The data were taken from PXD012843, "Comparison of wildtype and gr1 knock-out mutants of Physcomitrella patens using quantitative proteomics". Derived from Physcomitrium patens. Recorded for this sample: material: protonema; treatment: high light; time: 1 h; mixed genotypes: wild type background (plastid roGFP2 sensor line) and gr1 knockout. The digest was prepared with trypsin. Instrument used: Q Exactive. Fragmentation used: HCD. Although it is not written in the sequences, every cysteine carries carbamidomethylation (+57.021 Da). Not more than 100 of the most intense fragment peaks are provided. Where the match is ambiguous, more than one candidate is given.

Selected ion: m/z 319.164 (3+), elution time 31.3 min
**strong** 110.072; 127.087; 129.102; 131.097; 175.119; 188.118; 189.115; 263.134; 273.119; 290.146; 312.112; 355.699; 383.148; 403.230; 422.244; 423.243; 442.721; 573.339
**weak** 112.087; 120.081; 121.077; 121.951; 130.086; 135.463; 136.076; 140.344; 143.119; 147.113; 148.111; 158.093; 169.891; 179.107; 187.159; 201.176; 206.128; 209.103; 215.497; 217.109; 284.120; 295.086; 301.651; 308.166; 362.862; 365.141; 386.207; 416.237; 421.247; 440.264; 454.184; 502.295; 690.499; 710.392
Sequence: MNHAIDVR 80%; else MNHAIVDR 15%
The peaks leave doubt about the order of one residue pair.
Peaks accounted for, taking the likeliest candidate:
y(1): 175.119
y(4): 502.295
y(5): 573.339
y(6): 710.392
y(6)++: 355.699
b(3): 383.148
b(4): 454.184
y(1)-NH3: 158.093
b(3)-H2O: 365.141
imm. H: 110.072
imm. R-NH3: 112.087